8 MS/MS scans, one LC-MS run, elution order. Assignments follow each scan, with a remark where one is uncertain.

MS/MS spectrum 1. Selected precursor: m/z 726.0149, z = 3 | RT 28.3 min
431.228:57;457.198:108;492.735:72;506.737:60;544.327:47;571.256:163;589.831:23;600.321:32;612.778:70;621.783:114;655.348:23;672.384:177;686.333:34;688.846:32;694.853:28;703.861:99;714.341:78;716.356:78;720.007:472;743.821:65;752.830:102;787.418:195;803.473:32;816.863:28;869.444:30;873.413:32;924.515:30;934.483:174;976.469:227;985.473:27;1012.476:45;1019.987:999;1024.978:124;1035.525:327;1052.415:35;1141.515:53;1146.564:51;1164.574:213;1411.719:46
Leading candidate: HSGRP[+15.9949]GGM[+15.9949]TVETFDQLQQR [medium]
Annotated peaks: 431.23 [y3], 457.20 [b9^2], 506.74 [b10^2], 544.33 [y4], 571.26 [b11^2], 612.78 [b12-H2O^2], 621.78 [b12^2], 655.35 [y5-NH3], 672.38 [y5], 720.01 [parent-H2O^3], 743.82 [b14-H2O^2], 752.83 [b14^2], 787.42 [y6], 816.86 [b15^2], 873.41 [b16^2], 934.48 [y7], 976.47 [y17^2], 1012.48 [b10], 1019.99 [y18^2], 1035.53 [y8], 1141.52 [b11], 1146.56 [y9-H2O], 1164.57 [y9]

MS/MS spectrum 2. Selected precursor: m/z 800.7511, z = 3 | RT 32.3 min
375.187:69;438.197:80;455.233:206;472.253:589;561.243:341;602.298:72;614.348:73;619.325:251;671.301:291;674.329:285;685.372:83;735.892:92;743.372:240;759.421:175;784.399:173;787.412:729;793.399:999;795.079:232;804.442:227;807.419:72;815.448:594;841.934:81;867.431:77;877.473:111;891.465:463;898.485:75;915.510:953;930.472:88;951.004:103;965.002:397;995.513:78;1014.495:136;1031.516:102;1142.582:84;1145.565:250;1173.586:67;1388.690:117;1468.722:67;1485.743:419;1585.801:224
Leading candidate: RW[+31.9898]ADIIKPGSVNTDPVFPNNK [fairly high]
Modified residues: dioxidation on W2; Chemical formula: C107H166N30O33; Precursor mass error: +3.4 ppm; Share of listed intensity explained: 87%
Annotated peaks: 455.23 [y4-NH3], 472.25 [y4], 561.24 [b4], 602.30 [y5-NH3], 619.33 [y5], 674.33 [b5], 685.37 [b12^2], 735.89 [b13^2], 743.37 [y14^2], 759.42 [a6], 784.40 [b14-H2O^2], 787.41 [b6], 793.40 [b14^2], 795.08 [parent-NH3^3], 807.42 [y15^2], 815.45 [y7], 841.93 [b15^2], 891.47 [b16^2], 898.49 [b7-NH3], 915.51 [b7], 930.47 [y8], 965.00 [b17^2], 1014.50 [y9-NH3], 1031.52 [y9], 1145.57 [y10], 1388.69 [y13], 1468.72 [y14-NH3], 1485.74 [y14], 1585.80 [b14]

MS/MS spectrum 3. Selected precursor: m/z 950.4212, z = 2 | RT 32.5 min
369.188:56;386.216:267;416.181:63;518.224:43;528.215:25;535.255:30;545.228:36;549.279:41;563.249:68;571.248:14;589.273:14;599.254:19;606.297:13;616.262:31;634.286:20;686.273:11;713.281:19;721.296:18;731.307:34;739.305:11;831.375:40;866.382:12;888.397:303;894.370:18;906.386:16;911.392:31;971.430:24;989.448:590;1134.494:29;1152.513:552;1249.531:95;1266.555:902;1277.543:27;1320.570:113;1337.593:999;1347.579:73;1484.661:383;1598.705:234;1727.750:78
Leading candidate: TAENFANYTGD[-18.0106]QGYPGGR [fairly high]
Modified residues: dehydration on D11; Chemical formula: C82H114N24O29; Precursor mass error: +5.0 ppm; Share of listed intensity explained: 93%
Annotated peaks: 369.19 [y4-NH3], 386.22 [y4], 416.18 [b4], 535.26 [a5], 549.28 [y5], 563.25 [b5], 589.27 [y6-NH3], 606.30 [y6], 634.29 [b6], 731.31 [b7-NH3], 831.38 [y8], 888.40 [y9], 894.37 [b8-NH3], 911.39 [b8], 971.43 [y10-H2O], 989.45 [y10], 1134.49 [y11-H2O], 1152.51 [y11], 1249.53 [y12-NH3], 1266.56 [y12], 1320.57 [y13-NH3], 1337.59 [y13], 1484.66 [y14], 1598.71 [y15], 1727.75 [y16]

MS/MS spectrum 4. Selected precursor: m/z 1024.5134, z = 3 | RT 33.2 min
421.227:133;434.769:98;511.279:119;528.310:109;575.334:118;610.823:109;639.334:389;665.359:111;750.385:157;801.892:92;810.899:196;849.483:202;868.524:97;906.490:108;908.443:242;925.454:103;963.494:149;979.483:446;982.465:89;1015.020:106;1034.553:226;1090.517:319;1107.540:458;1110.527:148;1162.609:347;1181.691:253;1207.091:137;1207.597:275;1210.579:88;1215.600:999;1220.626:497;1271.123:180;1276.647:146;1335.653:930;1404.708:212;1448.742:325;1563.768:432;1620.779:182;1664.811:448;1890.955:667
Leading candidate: IM[+15.9949]IHQPLGGAQGGQTDIDIQANEMLHHK selected as M+3 [fairly high] or IMIH[+15.9949]QPLGGAQGGQTDIDIQANEMLHHK selected as M+3 [very low]
The peaks do not settle the modification site.
Modified residues: oxidation on M2; Chemical formula: C130H210N40O42S2; Share of listed intensity explained: 81%
Annotated peaks (top candidate): 421.23 [y3], 511.28 [b4], 575.33 [b5-CH4SO], 610.82 [y10^2], 639.33 [b5], 665.36 [y5], 801.89 [b16-H2O^2], 810.90 [b16^2], 906.49 [b8], 908.44 [y7], 925.45 [y16^2], 979.48 [y8], 1034.55 [b10], 1090.52 [y9-NH3], 1107.54 [y9], 1110.53 [y21^2], 1162.61 [b11], 1207.09 [y23-NH3^2], 1207.60 [y23-NH3^2 13C], 1215.60 [y23^2], 1220.63 [y10], 1271.12 [y24-NH3^2], 1276.65 [b13], 1335.65 [y11], 1404.71 [b14], 1448.74 [y12], 1563.77 [y13], 1620.78 [b16], 1664.81 [y14]

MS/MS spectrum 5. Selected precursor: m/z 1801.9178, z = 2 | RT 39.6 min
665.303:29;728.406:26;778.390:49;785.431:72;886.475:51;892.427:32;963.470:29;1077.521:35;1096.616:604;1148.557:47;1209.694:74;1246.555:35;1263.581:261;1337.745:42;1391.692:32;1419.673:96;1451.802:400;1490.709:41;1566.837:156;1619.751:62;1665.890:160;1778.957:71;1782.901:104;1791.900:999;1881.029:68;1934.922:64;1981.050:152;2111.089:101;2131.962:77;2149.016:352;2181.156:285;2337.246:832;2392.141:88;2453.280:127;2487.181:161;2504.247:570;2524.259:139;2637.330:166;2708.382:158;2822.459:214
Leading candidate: HAGDLGNINANADGVAETTIVDNQIPLTGPNSVVGR selected as M+3 [high]
Modified residues: none; Chemical formula: C151H247N47O55; Share of listed intensity explained: 91%
Annotated peaks: 665.30 [b7], 728.41 [y7], 778.39 [b8], 785.43 [y8], 886.48 [y9], 892.43 [b9], 963.47 [b10], 1077.52 [b11], 1096.62 [y11], 1148.56 [b12], 1209.69 [y12], 1246.56 [b13-NH3], 1263.58 [b13], 1337.75 [y13], 1419.67 [b15], 1451.80 [y14], 1490.71 [b16], 1566.84 [y15], 1619.75 [b17], 1665.89 [y16], 1778.96 [y17], 1791.90 [parent-NH3^2], 1934.92 [b20], 1981.05 [y19], 2131.96 [b22-NH3], 2149.02 [b22], 2181.16 [y21], 2337.25 [y23], 2487.18 [b25-NH3], 2504.25 [b25], 2637.33 [y26], 2708.38 [y27], 2822.46 [y28]

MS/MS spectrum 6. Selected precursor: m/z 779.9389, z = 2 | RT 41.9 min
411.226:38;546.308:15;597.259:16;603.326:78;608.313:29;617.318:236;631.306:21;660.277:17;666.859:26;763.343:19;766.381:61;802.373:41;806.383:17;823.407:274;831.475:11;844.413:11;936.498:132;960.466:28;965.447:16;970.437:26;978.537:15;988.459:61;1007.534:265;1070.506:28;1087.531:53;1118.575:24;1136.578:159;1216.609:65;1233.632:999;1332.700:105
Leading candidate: ILVPEALGYGNWVK [high]
Modified residues: none; Chemical formula: C75H115N17O19; Precursor mass error: +5.0 ppm; Share of listed intensity explained: 88%
Annotated peaks: 411.23 [PEAL internal], 546.31 [y4], 603.33 [y5], 608.31 [y11-H2O^2], 617.32 [y11^2], 631.31 [PEALGY internal], 666.86 [y12^2], 766.38 [y6], 806.38 [y7-NH3], 823.41 [y7], 936.50 [y8], 1007.53 [y9], 1118.58 [y10-H2O], 1136.58 [y10], 1216.61 [y11-NH3], 1233.63 [y11], 1332.70 [y12]

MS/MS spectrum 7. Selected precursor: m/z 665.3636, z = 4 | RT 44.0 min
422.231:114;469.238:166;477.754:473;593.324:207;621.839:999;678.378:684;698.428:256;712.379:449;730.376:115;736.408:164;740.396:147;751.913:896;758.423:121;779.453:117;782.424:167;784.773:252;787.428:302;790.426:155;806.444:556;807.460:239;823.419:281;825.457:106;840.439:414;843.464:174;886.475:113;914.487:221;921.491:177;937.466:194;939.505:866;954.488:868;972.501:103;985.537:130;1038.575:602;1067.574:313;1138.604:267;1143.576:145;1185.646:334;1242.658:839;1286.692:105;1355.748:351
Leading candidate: ELANGRLAM[+15.9949]LAFLGFVVQH[+57.0215]NVTGK [medium] or ELANGRLAM[+15.9949]LAFLGFVVQHNVTGK[+57.0215] [very low]
The peaks do not settle the modification site.
Annotated peaks (top candidate): 477.75 [b9-H2O^2], 593.32 [y10^2], 621.84 [y11^2], 678.38 [y12^2], 712.38 [y6], 736.41 [b7-H2O], 751.91 [y13^2], 782.42 [y21^3], 787.43 [y14^2], 807.46 [b8-H2O], 823.42 [y7-NH3], 825.46 [b8], 840.44 [y7], 921.49 [y8-H2O], 939.51 [y8], 954.49 [b9-H2O], 972.50 [b9], 1038.58 [y9], 1067.57 [b10-H2O], 1138.60 [b11-H2O], 1185.65 [y10], 1242.66 [y11], 1355.75 [y12]

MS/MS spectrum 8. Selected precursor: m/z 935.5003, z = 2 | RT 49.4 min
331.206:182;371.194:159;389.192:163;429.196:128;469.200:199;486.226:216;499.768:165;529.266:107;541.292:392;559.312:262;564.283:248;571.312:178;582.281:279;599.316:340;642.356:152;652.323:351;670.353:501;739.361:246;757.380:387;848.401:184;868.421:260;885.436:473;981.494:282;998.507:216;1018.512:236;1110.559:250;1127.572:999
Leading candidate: QLEDIASQLELGEIQLA [fairly high]
Modified residues: none; Chemical formula: C81H136N20O30; Precursor mass error: +6.9 ppm; Share of listed intensity explained: 75%
Annotated peaks: 331.21 [y3], 371.19 [b3], 469.20 [b4-NH3], 486.23 [b4], 571.31 [a5], 582.28 [b5-NH3], 599.32 [b5], 642.36 [a6], 652.32 [b6-H2O], 670.35 [b6], 739.36 [b7-H2O], 757.38 [b7], 868.42 [b8-NH3], 885.44 [b8], 981.49 [b9-NH3], 998.51 [b9], 1110.56 [b10-NH3], 1127.57 [b10]

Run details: The material is from Arabidopsis thaliana. Recorded for this sample: strain: Col-0; time: 2.5 weeks growth; medium: soil, 16 hour photoperiod. The enzyme used for digestion was trypsin. The data come from Q Exactive.